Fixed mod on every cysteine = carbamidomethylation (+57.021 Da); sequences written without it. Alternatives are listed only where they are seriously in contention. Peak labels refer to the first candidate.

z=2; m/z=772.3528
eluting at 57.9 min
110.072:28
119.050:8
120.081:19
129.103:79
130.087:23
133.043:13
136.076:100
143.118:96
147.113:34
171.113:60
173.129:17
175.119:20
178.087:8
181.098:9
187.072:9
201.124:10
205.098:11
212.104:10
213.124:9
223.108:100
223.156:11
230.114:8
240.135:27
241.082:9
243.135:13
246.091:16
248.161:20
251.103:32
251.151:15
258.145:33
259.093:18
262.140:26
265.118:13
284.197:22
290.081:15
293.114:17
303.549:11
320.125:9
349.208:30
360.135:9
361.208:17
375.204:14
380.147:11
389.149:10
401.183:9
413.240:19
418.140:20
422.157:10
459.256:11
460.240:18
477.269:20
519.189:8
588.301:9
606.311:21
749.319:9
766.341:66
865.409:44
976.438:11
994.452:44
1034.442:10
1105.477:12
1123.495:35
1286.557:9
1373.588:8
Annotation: 147.113 (y1), 248.161 (y2), 349.208 (y3), 477.269 (y4), 606.311 (y5), 766.341 (y6), 865.409 (y7), 994.452 (y8), 1123.495 (y9), 1286.557 (y10), 1373.588 (y11), 171.113 (b2), 258.145 (b3), 129.103 (y1-H2O), 130.087 (y1-NH3), 459.256 (y4-H2O), 460.240 (y4-NH3), 588.301 (y5-H2O), 749.319 (y6-NH3), 976.438 (y8-H2O), 1105.477 (y9-H2O), 240.135 (b3-H2O), 143.118 (a2), 173.129 (int. LS-CO), 201.124 (int. LS), 212.104 (int. QT-H2O), 223.108 (int. SY-CO), 230.114 (int. QT), 241.082 (int. EE-H2O), 251.103 (int. SY), 259.093 (int. EE), 265.118 (int. YE-CO), 290.081 (int. CE), 293.114 (int. YE), 380.147 (int. SYE), 389.149 (int. EVC), 418.140 (int. CEQ), 422.157 (int. YEE), 519.189 (int. CEQT), 133.043 (C(cam) immonium), 136.076 (Y immonium)
Shortlist: {"GLSYEEVCEQTTK": 0.99}
Modifications: only the fixed ones
Elemental formula: C64H102N16O26S
Mass error: +2.5 ppm
Intensity explained: 78%
Cleavages seen: 11 of 12
Neutral mass: 1542.691 Da

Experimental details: organism=Staphylococcus aureus. Conditions of this sample: strain: SA191REV (sequence type 239); material: cells; medium: LB. For digestion, trypsin was used. Instrument of acquisition: Q Exactive HF.